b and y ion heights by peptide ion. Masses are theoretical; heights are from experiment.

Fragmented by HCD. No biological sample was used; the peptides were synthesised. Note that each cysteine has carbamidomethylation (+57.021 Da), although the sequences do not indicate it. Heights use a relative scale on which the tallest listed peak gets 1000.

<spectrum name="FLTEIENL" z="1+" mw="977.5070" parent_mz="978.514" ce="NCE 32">
<mzs>261.160 491.250 362.207 246.145 604.334 733.377 375.187 132.102 488.271</mzs>
<intensities>1000 720 559 194 129 75 65 54 32</intensities>
<ion>"b(2)" "b(4)" "b(3)" "y(2)" "b(5)" "b(6)" "y(3)" "y(1)" "y(4)"</ion>
</spectrum>

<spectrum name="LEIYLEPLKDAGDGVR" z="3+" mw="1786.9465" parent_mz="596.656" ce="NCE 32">
<mzs>243.134 773.417 514.280 1027.553 716.875 331.209 635.344 837.938 817.416 689.321 574.294 578.801 409.212 356.218 175.119 503.257 1156.596 519.281 930.500 1269.680 465.754 446.236 807.425</mzs>
<intensities>1000 760 730 600 590 360 290 250 220 210 180 160 150 120 110 100 100 90 60 60 40 30 20</intensities>
<ion>"b(2)" "y(14)²⁺" "y(10)²⁺" "y(10)" "y(13)²⁺" "y(3)" "y(12)²⁺" "y(15)²⁺" "y(8)" "y(7)" "y(6)" "y(11)²⁺" "y(8)²⁺" "b(3)" "y(1)" "y(5)" "y(11)" "b(4)" "y(9)" "y(12)" "y(9)²⁺" "y(4)" "b(15)²⁺"</ion>
</spectrum>

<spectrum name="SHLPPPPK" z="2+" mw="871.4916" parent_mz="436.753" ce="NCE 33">
<mzs>225.098 341.218 535.324 438.271 338.182 244.166 435.235 532.288 147.113 648.408 266.648 393.237 629.341 315.174</mzs>
<intensities>1000 520 520 440 390 290 190 180 130 120 50 20 20 10</intensities>
<ion>"b(2)" "y(3)" "y(5)" "y(4)" "b(3)" "y(2)" "b(4)" "b(5)" "y(1)" "y(6)" "b(5)²⁺" "y(7)²⁺" "b(6)" "b(6)²⁺"</ion>
</spectrum>

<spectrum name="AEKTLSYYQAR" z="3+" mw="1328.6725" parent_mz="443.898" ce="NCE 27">
<mzs>537.278 374.215 246.156 700.341 630.346 269.143 175.119 565.304 793.409 787.373 201.087 350.674 543.314 1001.505 329.182 629.825 900.457 315.676 430.230 187.611 397.208</mzs>
<intensities>1000 990 280 220 180 170 130 130 100 90 80 60 50 40 30 30 30 20 20 10 10</intensities>
<ion>"y(4)" "y(3)" "y(2)" "y(5)" "b(6)" "y(4)²⁺" "y(1)" "y(9)²⁺" "b(7)" "y(6)" "b(2)" "y(5)²⁺" "b(5)" "y(8)" "b(3)" "y(10)²⁺" "y(7)" "b(6)²⁺" "b(4)" "y(3)²⁺" "b(7)²⁺"</ion>
</spectrum>

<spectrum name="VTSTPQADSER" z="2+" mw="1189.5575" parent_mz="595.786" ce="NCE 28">
<mzs>802.369 401.688 990.449 201.123 452.212 903.417 577.258 389.203 546.252 1091.496 391.194 705.316 506.221 175.119 288.155 495.728</mzs>
<intensities>1000 540 480 340 100 100 70 60 60 60 50 50 40 20 20 20</intensities>
<ion>"y(7)" "y(7)²⁺" "y(9)" "b(2)" "y(8)²⁺" "y(8)" "y(5)" "b(4)" "y(10)²⁺" "y(10)" "y(3)" "y(6)" "y(4)" "y(1)" "b(3)" "y(9)²⁺"</ion>
</spectrum>

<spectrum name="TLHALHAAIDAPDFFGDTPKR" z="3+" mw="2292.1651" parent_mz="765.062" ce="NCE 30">
<mzs>673.378 522.285 1179.579 590.293 820.431 501.314 1043.563 408.230 967.500 1114.600 557.804 663.844 372.711 1082.526 625.812 175.119 815.452 352.198 744.415 928.536 616.341 423.235 215.139 337.185 1250.616 400.267 536.319 1365.643 410.719</mzs>
<intensities>1000 820 800 780 680 630 590 580 480 460 430 420 380 350 330 310 260 240 240 210 200 180 130 130 120 100 100 100 70</intensities>
<ion>"b(6)" "b(10)²⁺" "y(10)" "y(10)²⁺" "y(7)" "y(4)" "b(10)" "b(8)²⁺" "y(8)" "b(11)" "b(11)²⁺" "b(13)²⁺" "b(7)²⁺" "y(9)" "y(11)²⁺" "y(1)" "b(8)" "b(3)" "b(7)" "b(9)" "y(5)" "b(4)" "b(2)" "y(6)²⁺" "y(11)" "y(3)" "b(5)" "y(12)" "y(7)²⁺"</ion>
</spectrum>

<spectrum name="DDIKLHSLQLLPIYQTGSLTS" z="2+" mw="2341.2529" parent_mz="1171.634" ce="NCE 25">
<mzs>1276.726 1066.542 1119.112 1068.589 1163.642 1012.047 1056.607 856.405 565.283 940.020 693.341 1050.558 722.383 889.496 968.531 1179.626 922.499 585.324 809.415 825.467 1486.863 464.235 638.867 743.935 1000.065 1114.120 207.098 472.240 687.393 1292.710 1420.768 344.145 969.489</mzs>
<intensities>1000 940 380 360 350 280 200 190 170 160 150 140 120 120 120 120 110 70 50 40 40 30 30 30 30 30 20 20 20 20 20 10 10</intensities>
<ion>"b(11)" "y(10)" "b(20)²⁺" "b(19)²⁺" "b(10)" "b(18)²⁺" "y(19)²⁺" "y(8)" "y(6)" "b(16)²⁺" "y(7)" "b(9)" "b(6)" "b(15)²⁺" "b(17)²⁺" "y(11)" "b(8)" "b(5)" "b(7)" "b(14)²⁺" "b(13)" "y(5)" "b(11)²⁺" "b(13)²⁺" "y(18)²⁺" "y(20)²⁺" "y(2)" "b(4)" "b(12)²⁺" "y(12)" "y(13)" "b(3)" "y(9)"</ion>
</spectrum>

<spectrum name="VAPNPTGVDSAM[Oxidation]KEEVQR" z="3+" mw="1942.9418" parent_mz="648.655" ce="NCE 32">
<mzs>781.878 682.827 733.351 838.899 887.425 171.113 547.269 604.782 660.331 788.426 531.289 1093.531 175.119 402.246 1208.558 303.178 468.234 654.317 935.461 1006.499 1364.647 394.717</mzs>
<intensities>1000 150 120 110 100 70 70 70 60 50 40 40 30 30 30 20 20 20 20 20 20 10</intensities>
<ion>"y(14)²⁺" "y(12)²⁺" "y(13)²⁺" "y(15)²⁺" "y(16)²⁺" "b(2)" "y(9)²⁺" "y(10)²⁺" "y(5)" "y(6)" "y(4)" "y(9)" "y(1)" "y(3)" "y(10)" "y(2)" "y(7)²⁺" "y(11)²⁺" "y(7)" "y(8)" "y(12)" "y(6)²⁺"</ion>
</spectrum>

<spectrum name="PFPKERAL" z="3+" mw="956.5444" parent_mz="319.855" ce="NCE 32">
<mzs>616.378 488.283 357.219 713.430 359.240 245.128 470.276 308.692 132.102 203.139 430.753</mzs>
<intensities>1000 760 440 300 230 220 140 60 50 40 30</intensities>
<ion>"y(5)" "y(4)" "y(6)²⁺" "y(6)" "y(3)" "b(2)" "b(4)" "y(5)²⁺" "y(1)" "y(2)" "y(7)²⁺"</ion>
</spectrum>

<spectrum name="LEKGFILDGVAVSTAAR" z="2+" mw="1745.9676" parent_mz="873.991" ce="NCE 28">
<mzs>752.928 1059.579 831.468 946.495 1376.753 1172.663 688.403 675.378 575.319 1319.732 505.273 916.514 428.250 801.487 604.341 243.134 817.449 175.119 371.229 774.447 1072.604 1504.848 1143.641 1242.709 317.193 418.241 530.293</mzs>
<intensities>1000 980 670 650 650 570 330 280 270 230 170 150 130 130 90 80 80 70 70 70 70 60 40 40 30 20 20</intensities>
<ion>"y(15)²⁺" "y(11)" "y(9)" "y(10)" "y(14)" "y(12)" "b(6)" "y(7)" "b(5)" "y(13)" "y(5)" "b(8)" "b(4)" "b(7)" "y(6)" "b(2)" "y(16)²⁺" "y(1)" "b(3)" "y(8)" "b(10)" "y(15)" "b(11)" "b(12)" "y(3)" "y(4)" "y(11)²⁺"</ion>
</spectrum>

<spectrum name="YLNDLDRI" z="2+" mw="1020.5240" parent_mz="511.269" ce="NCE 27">
<mzs>745.384 277.155 858.468 631.341 516.314 403.230 288.203 132.102 391.198 506.225 445.722</mzs>
<intensities>1000 200 160 150 120 70 60 50 30 20 10</intensities>
<ion>"y(6)" "b(2)" "y(7)" "y(5)" "y(4)" "y(3)" "y(2)" "y(1)" "b(3)" "b(4)" "b(7)²⁺"</ion>
</spectrum>

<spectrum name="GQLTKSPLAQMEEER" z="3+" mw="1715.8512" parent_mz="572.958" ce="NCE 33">
<mzs>693.287 186.087 562.247 892.383 821.346 1102.520 304.162 433.204 175.119 1189.552 615.346 356.703 825.483 299.171 766.393 551.763 896.520 659.327 709.851 400.219 347.147 528.314 595.280 1005.467 1024.579 448.764 413.245 712.399 411.177 1317.647 446.695 512.793</mzs>
<intensities>1000 700 620 400 380 370 270 250 210 210 150 140 140 130 130 120 120 100 100 70 50 50 50 50 50 40 30 30 20 20 10 10</intensities>
<ion>"y(5)" "b(2)" "y(4)" "y(7)" "y(6)" "y(9)" "y(2)" "y(3)" "y(1)" "y(10)" "b(6)" "b(7)²⁺" "b(8)" "b(3)" "y(13)²⁺" "y(9)²⁺" "b(9)" "y(11)²⁺" "y(12)²⁺" "b(4)" "y(5)²⁺" "b(5)" "y(10)²⁺" "y(8)" "b(10)" "b(9)²⁺" "b(8)²⁺" "b(7)" "y(6)²⁺" "y(11)" "y(7)²⁺" "b(10)²⁺"</ion>
</spectrum>

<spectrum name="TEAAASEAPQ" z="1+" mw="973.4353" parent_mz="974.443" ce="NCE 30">
<mzs>244.129 315.166 302.135 444.209 373.172 660.284 731.321 147.076 231.098 531.241</mzs>
<intensities>1000 220 210 180 170 170 140 90 90 80</intensities>
<ion>"y(2)" "y(3)" "b(3)" "y(4)" "b(4)" "b(7)" "b(8)" "y(1)" "b(2)" "y(5)"</ion>
</spectrum>

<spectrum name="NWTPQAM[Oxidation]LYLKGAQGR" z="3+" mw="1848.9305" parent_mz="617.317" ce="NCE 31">
<mzs>724.888 301.130 775.411 488.258 616.353 892.500 402.177 729.437 612.332 676.361 1005.584 1223.656 175.119 360.199 576.813 1152.619 308.680 431.236 232.140 503.296 446.754 1351.715</mzs>
<intensities>1000 400 380 260 180 170 160 160 150 120 100 80 60 40 40 40 30 30 20 20 10 10</intensities>
<ion>"y(13)²⁺" "b(2)" "y(14)²⁺" "y(5)" "y(6)" "y(8)" "b(3)" "y(7)" "y(11)²⁺" "y(12)²⁺" "y(9)" "y(11)" "y(1)" "y(3)" "y(10)²⁺" "y(10)" "y(6)²⁺" "y(4)" "y(2)" "y(9)²⁺" "y(8)²⁺" "y(12)"</ion>
</spectrum>